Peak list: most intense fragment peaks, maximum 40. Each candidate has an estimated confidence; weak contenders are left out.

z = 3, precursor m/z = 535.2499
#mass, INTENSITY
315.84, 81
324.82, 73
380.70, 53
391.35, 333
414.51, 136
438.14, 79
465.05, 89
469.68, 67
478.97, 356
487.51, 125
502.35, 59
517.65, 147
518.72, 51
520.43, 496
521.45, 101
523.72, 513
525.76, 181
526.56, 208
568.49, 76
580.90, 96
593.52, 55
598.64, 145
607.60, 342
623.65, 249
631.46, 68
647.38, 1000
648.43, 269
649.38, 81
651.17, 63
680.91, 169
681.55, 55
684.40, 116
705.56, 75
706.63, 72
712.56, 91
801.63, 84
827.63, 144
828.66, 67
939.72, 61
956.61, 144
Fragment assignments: y3 +SER = 391.35; y4 +E = 520.43; y5 +Q = 648.43; y5^2+ = 324.82; b5 = 568.49; b7 +GS = 712.56; b8 +D = 827.63; b8^2+ = 414.51; b9 +E = 956.61; b9^2+ = 478.97; b11^2+ +QE = 607.60; b12^2+ +S = 651.17; y5-17 = 631.46; b11-18^2+ = 598.64; y4 13C = 521.45; y5 13C = 649.38; b8 13C = 828.66
Ranked matches:
* VFHLAGSDEQESER	very high
Calculated monoisotopic mass: 1602.7274 Da
Precursor mass error: +0.3 ppm
Bond coverage: 7 of 13
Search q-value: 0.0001
Measured neutral mass: 1602.728 Da

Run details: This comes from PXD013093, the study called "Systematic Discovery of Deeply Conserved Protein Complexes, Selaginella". This one is from Selaginella moellendorffii. Sample details: run type: fraction series; material: green tissue; extract: native protein extract, size exclusion chromatography; fraction: SEC fraction 20. Proteolysis was carried out with trypsin. Acquired on Orbitrap Fusion Lumos. Fragment tolerance: 0.5 m/z.